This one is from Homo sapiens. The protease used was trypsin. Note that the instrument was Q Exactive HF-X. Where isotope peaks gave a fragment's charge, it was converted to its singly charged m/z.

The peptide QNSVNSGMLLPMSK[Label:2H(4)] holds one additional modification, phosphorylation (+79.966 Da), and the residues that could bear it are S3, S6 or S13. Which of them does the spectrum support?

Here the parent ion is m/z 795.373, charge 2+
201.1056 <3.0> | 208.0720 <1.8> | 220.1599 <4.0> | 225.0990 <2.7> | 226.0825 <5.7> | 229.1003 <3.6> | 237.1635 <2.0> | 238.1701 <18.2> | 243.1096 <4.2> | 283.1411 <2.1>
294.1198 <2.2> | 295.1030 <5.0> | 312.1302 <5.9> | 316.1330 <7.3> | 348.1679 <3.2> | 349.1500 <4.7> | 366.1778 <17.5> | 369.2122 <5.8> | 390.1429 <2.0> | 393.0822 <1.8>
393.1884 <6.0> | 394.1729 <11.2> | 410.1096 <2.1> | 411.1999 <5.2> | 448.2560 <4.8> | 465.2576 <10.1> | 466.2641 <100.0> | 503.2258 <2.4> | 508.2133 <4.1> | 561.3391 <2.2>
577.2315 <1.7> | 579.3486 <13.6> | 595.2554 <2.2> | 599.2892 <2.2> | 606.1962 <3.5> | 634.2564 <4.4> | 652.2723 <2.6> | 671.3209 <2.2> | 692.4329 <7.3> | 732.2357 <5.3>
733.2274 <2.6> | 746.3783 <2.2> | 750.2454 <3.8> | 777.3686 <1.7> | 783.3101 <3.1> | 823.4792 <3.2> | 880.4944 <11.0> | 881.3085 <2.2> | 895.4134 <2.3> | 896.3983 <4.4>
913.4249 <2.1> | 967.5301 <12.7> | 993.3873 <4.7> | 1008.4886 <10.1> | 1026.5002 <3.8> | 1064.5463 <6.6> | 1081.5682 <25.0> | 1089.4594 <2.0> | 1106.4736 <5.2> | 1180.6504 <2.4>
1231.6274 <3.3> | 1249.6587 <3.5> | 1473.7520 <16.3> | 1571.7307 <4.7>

QNS[Phospho]VNSGMLLPMSK[Label:2H(4)], with S3 as the site. ion(s): y9+ at 967.5301, y10+ at 1081.5682 and y11+ at 1180.6504 | fits: S3 | does not fit: S6. Placement on S3 fits y2+ at 238.1701, y4+ at 466.2641 and y10+ at 1081.5682; placement on S13 does not.

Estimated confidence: 99%
Interpreted peaks: 466.2641 is y4+, 1081.5682 is y10+, 238.1701 is y2+, 579.3486 is y5+, 967.5301 is y9+, 880.4944 is y8+, 692.4329 is y6+, 316.1330 is int(PMS), 1064.5463 is y10-NH3+, 312.1302 is b3-H3PO4+, 369.2122 is y3+, 226.0825 is b2-NH3+, 411.1999 is b4-H3PO4+, 1106.4736 is b10-H2O+, 448.2560 is y4-H2O+, 993.3873 is b9-H2O+, 243.1096 is b2+, 220.1599 is y2-H2O+, 750.2454 is b7-NH3+, 1026.5002 is b10-H3PO4+, 229.1003 is int(PM), 606.1962 is b5-NH3+, 1249.6587 is y12-H3PO4+, 823.4792 is y7+, 201.1056 is int(PM-CO), 225.0990 is b2-H2O+, 1180.6504 is y11+, 746.3783 is precursor-H3PO4++, 561.3391 is y5-H2O+, 913.4249 is b9-H3PO4+, 410.1096 is b3+, 390.1429 is int(NSGM), 393.0822 is b3-NH3+